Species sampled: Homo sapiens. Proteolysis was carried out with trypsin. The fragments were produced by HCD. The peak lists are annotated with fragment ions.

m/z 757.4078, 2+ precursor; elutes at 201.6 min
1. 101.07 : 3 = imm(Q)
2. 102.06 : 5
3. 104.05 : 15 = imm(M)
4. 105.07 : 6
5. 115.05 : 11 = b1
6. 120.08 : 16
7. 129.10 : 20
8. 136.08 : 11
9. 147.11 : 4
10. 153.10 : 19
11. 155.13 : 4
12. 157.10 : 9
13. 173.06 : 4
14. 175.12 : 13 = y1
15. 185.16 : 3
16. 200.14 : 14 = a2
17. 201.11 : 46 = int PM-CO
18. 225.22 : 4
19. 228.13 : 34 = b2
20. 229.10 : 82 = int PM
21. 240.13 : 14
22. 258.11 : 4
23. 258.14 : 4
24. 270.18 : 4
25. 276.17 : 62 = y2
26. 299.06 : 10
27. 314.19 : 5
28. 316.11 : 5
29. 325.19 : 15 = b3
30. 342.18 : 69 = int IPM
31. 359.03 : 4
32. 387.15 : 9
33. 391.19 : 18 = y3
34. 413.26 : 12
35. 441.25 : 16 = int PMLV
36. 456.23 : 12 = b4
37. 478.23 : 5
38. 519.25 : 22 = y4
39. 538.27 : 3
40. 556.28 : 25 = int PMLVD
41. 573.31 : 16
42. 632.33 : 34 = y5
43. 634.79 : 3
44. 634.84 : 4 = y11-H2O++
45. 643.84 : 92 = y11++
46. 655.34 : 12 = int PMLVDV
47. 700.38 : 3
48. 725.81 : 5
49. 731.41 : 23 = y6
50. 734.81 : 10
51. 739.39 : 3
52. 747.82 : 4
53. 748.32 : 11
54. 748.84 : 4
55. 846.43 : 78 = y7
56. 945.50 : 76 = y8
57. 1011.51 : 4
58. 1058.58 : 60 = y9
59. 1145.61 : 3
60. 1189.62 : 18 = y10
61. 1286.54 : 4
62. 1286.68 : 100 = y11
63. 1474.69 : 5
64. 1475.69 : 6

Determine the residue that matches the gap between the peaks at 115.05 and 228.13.
Subtraction gives 113.08, which matches the residue mass of leucine or isoleucine (L/I) (113.08).

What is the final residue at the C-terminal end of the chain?
Residue: arginine (R).

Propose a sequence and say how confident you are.
[Carbamyl]-AIPMLVDVLQDTR 0.99

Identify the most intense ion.
The ion y11 accounts for m/z 1286.68: the last 11 residues (PMLVDVLQDTR), charge 1+.

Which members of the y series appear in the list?
y1, y2, y3, y4, y5, y6, y7, y8, y9, y10 and y11.

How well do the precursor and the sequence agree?
m/z (calc) = 757.4058; error = +2.7 ppm.